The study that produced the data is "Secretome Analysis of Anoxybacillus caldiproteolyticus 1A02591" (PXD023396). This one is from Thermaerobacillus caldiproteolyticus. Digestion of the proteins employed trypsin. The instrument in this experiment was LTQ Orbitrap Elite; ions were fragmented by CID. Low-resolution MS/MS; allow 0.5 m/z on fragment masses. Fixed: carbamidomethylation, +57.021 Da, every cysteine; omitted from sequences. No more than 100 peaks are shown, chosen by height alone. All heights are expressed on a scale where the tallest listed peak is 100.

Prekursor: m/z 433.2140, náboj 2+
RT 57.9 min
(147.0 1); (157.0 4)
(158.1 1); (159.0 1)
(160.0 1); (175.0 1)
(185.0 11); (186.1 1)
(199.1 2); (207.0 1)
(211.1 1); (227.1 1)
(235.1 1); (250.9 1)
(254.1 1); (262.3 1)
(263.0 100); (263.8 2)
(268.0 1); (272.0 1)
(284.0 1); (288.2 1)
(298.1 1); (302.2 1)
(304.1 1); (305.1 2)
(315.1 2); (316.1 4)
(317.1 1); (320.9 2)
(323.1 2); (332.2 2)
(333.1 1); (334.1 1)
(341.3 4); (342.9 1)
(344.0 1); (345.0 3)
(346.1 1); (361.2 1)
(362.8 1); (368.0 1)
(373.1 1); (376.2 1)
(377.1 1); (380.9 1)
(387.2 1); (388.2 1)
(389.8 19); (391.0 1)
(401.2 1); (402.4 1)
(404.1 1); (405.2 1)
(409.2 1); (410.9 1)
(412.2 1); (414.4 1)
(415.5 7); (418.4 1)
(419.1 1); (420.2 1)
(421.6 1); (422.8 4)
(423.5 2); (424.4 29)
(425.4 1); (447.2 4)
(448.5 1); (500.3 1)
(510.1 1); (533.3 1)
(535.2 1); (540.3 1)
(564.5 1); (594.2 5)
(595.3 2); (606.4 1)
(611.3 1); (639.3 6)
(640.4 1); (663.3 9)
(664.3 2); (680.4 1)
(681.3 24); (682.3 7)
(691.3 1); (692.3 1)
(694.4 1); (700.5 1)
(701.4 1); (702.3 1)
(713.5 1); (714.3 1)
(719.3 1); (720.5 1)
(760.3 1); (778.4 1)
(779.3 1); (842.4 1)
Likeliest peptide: SPSFNWK (confidence 99%)
Formula: C41H56N10O11; Theoretical neutral mass: 864.4130 Da; Precursor mass error: +0.5 ppm; Source protein: Isocitrate lyase (HNR31_001611, A0A7W0BYS1); Protein positions: 311-317; Organism: Thermaerobacillus caldiproteolyticus; Precursor neutral mass: 864.413 Da; Residues whose order the peaks leave open: N5-K7
Peak labels: 447.2 y3, 594.2 y4, 681.3 y5, 341.3 y5^2, 389.8 y6^2, 185.0 b2, 315.1 y2-H2O, 316.1 y2-NH3, 663.3 y5-H2O, 157.0 a2, 424.4 precursor-H2O^2, 595.3 y4 isotope, 682.3 y5 isotope